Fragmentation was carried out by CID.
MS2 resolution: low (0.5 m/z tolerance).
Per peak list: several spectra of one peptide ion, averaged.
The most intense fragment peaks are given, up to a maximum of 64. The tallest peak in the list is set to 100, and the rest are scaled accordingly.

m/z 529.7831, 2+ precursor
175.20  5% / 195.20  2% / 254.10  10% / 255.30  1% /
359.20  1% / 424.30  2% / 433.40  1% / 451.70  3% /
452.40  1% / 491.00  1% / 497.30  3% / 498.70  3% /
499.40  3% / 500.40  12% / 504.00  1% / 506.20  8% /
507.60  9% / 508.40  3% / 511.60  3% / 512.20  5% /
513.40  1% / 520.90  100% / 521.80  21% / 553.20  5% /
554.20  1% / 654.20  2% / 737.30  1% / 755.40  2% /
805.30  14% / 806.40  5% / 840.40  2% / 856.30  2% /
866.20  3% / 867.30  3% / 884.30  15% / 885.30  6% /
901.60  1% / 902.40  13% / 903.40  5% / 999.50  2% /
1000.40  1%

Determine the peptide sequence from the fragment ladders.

The precursor m/z of 529.7831 at charge 2+ translates to a neutral mass of 1057.552 Da.

y fragments, read from the C-terminus, starting with one water and one proton (19.018):
y1 175.20: +156.18 = R
y(n) 506.20: +331.00 = an unread stretch
y(n) 805.30: +299.10 = a gap consistent with L/I + W
y(n) 902.40: +97.10 = P
Taking the last y ion from MH+ leaves 156.16 = R

We read the b series from the N-terminus, starting from a proton (1.007):
b2 254.10: +253.09 = a gap consistent with P + R
b(n) 553.20: +299.10 = a gap consistent with L/I + W
b(n) 755.40: +202.20 = a gap consistent with A + M, or C + V, or D + S, or T + T
b(n) 884.30: +128.90 = E
(MH+ - H2O) less the final b ion: 156.25 = R

That gives RP[299.10 Da][202.20 Da]ER; these steps do not settle the rest.

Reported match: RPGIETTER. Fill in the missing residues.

299.10 Da is GIE, whose residues add up to 299.148.
202.20 Da is TT, whose residues add up to 202.095.
Whole peptide: calculated 1057.552 Da, measured 1057.552.

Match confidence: firm, 99%
Identified fragments: 520.90 is parent-18^2, 884.30 is b8, 805.30 is y7, 902.40 is y8, 254.10 is b2, 506.20 is y4, 175.20 is y1, 806.40 is y7 13C, 903.40 is y8 13C, 553.20 is b5, 451.70 is y8^2, 867.30 is b8-17, 866.20 is b8-18, 755.40 is b7, 554.20 is b5 13C